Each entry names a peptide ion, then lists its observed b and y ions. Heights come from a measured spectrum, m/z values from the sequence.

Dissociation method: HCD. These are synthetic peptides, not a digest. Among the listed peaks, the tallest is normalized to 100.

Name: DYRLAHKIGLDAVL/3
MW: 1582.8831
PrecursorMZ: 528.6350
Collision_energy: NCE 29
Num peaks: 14
132.102 40 y_1
231.170 6 y_2
435.199 2 b_3
442.741 2 b_7^2+
499.283 2 b_8^2+
527.793 2 b_9^2+
548.283 1 b_4
584.335 8 b_10^2+
619.320 5 b_5
641.849 13 b_11^2+
677.367 100 b_12^2+
726.902 44 b_13^2+
756.379 11 b_6
884.474 1 b_7

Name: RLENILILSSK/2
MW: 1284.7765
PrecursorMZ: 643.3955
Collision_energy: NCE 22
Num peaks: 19
147.113 35 y_1
234.145 69 y_2
321.177 100 y_3
370.227 15 b_6^2+
399.235 22 b_3
426.769 43 b_7^2+
434.261 76 y_4
483.311 19 b_8^2+
526.827 19 b_9^2+
547.345 17 y_5
626.362 24 b_5
660.429 17 y_6
739.446 46 b_6
852.530 89 b_7
887.556 13 y_8
965.614 80 b_8
1052.646 50 b_9
1129.683 9 y_10
1139.678 43 b_10

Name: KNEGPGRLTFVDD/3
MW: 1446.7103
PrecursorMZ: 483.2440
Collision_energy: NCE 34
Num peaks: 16
134.045 100 y_1
243.145 7 b_2
249.072 82 y_2
348.140 1 y_3
370.196 4 b_7^2+
372.188 6 b_3
426.738 4 b_8^2+
429.209 2 b_4
477.262 27 b_9^2+
550.796 66 b_10^2+
600.330 18 b_11^2+
657.844 22 b_12^2+
739.385 2 b_7
852.469 2 b_8
953.516 3 b_9
1100.585 7 b_10

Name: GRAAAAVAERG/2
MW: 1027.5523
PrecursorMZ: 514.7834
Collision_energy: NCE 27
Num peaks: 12
214.130 40 b_2
232.140 31 y_2
432.220 18 y_4
477.267 100 b_10^2+
486.273 32 y_10^2+
597.347 33 b_7
602.326 32 y_6
668.384 37 b_8
673.363 27 y_7
744.400 30 y_8
797.426 48 b_9
815.437 76 y_9